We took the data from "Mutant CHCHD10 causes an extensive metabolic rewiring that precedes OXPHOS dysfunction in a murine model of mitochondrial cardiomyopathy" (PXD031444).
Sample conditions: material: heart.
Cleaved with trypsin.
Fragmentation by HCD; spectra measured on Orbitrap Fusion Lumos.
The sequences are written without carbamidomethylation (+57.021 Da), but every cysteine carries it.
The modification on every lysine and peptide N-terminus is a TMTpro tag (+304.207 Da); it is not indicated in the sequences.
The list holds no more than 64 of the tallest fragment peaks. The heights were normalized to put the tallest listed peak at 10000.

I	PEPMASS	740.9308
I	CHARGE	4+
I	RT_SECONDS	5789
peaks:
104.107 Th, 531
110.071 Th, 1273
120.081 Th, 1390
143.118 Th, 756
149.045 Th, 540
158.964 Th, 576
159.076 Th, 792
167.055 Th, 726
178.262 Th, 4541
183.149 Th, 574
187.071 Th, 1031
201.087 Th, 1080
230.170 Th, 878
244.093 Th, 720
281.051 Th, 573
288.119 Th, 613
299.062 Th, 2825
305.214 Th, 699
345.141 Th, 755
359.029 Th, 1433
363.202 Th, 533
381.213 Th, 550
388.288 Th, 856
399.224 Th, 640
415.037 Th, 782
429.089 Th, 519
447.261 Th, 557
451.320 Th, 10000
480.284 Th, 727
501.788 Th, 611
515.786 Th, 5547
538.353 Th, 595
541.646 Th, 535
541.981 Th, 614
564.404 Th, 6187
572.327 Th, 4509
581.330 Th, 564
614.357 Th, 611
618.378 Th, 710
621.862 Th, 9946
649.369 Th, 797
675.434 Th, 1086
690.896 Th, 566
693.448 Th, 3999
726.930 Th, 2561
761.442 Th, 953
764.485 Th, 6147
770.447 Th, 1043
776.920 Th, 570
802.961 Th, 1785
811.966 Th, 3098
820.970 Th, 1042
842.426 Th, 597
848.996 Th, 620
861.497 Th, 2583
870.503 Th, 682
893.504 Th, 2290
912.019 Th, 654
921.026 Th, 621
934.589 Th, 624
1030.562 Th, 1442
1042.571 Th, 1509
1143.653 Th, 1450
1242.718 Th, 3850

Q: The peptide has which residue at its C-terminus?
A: K, lysine.

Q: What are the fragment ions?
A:
451.320,y1
564.404,y2
693.448,y3
764.485,y4
934.589,y6
618.378,b3
893.504,b5
1030.562,b6
515.786,b6²⁺
1143.653,b7
572.327,b7²⁺
1242.718,b8
621.862,b8²⁺
726.930,b10²⁺
770.447,b11²⁺
820.970,b12²⁺
870.503,b13²⁺
921.026,b14²⁺
1042.571,b17²⁺
675.434,y3-H2O
802.961,y13-NH3²⁺
761.442,b11-H2O²⁺
811.966,b12-H2O²⁺
861.497,b13-H2O²⁺
912.019,b14-H2O²⁺
159.076,int. TG
187.071,int. GE
201.087,int. AE
244.093,int. GEG
288.119,int. TGE
345.141,int. TGEG
399.224,int. PIST
110.071,imm. H
120.081,imm. F
305.214,whole tag

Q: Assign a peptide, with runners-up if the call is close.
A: {"ALEFQHIVPISTVTGEGIAELK": 0.99}

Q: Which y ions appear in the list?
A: y1, y2, y3, y4 and y6.

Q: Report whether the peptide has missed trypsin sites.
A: No, none.

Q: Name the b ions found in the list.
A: b3, b5, b6, b7, b8, b10, b11, b12, b13, b14 and b17.

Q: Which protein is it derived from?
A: GTP-binding protein 10 (Gtpbp10, Q8K013), residues 315 to 336.